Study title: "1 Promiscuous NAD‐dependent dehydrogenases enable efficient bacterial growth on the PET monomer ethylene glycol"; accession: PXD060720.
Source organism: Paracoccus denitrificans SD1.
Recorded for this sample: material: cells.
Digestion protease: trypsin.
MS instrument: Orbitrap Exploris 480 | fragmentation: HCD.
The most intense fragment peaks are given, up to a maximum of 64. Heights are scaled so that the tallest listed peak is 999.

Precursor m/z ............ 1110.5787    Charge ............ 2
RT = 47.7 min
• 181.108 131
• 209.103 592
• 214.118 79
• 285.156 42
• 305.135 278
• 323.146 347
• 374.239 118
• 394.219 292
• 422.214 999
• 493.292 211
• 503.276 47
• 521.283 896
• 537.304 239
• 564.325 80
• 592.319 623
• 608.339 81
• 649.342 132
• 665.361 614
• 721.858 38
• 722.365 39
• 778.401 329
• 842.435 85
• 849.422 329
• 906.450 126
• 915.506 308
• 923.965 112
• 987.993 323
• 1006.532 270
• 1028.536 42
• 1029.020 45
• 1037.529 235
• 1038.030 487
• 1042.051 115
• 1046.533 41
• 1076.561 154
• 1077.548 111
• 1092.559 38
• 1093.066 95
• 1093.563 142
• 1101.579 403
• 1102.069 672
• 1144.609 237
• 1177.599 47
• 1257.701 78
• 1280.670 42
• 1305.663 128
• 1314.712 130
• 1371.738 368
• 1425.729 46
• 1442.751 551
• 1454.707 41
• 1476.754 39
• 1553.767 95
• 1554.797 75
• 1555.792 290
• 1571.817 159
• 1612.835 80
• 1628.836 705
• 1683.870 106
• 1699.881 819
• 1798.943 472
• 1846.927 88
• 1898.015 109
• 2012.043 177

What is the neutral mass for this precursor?
The neutral mass is 2219.143 Da, from (m/z − 1.00728) × 2.

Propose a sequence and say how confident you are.
HANVVAGEAGGITQHIGAYQVK
Match probability: 99%
Other contenders: -

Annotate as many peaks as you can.
a2 181.108; b2 209.103; internal NV 214.118; internal ANV 285.156; b3-H2O 305.135; b3 323.146; y3 374.239; a4 394.219; b4 422.214; a5 493.292; b5-H2O 503.276; b5 521.283; y4 537.304; a6 564.325; b6 592.319; y5 608.339; b7 649.342; y6 665.361; b15++ 721.858; b15++ M+1 722.365; b16++ 778.401; b18++ 842.435; b9 849.422; b10 906.450; y8 915.506; b19++ 923.965; b20++ 987.993; y20++ 1006.532; b21-NH3++ 1029.020; b21++ 1037.529; b21++ M+1 1038.030; y21++ 1042.051; b12 1076.561; parent-H2O++ 1101.579; parent-NH3++ 1102.069; y10 1144.609; b13 1177.599; y11 1257.701; b14 1305.663; y12 1314.712; y13 1371.738; y15-NH3 1554.797; b16 1555.792; y15 1571.817; b17 1612.835; y16 1628.836; b18 1683.870; y17 1699.881; y18 1798.943; b19 1846.927; y19 1898.015; y20 2012.043

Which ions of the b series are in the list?
b2, b3, b4, b5, b6, b7, b9, b10, b12, b13, b14, b15, b16, b17, b18, b19, b20 and b21.

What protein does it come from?
Translation initiation factor IF-2 (infB, A1B587), residues 370 to 391.

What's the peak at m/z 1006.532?
m/z 1006.532 is assigned as y20++, that is, the last 20 residues (NVVAGEAGGITQHIGAYQVK), charge 2+.

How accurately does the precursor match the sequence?
The theoretical value, m/z 1110.5796, yields a relative error of -0.8 ppm.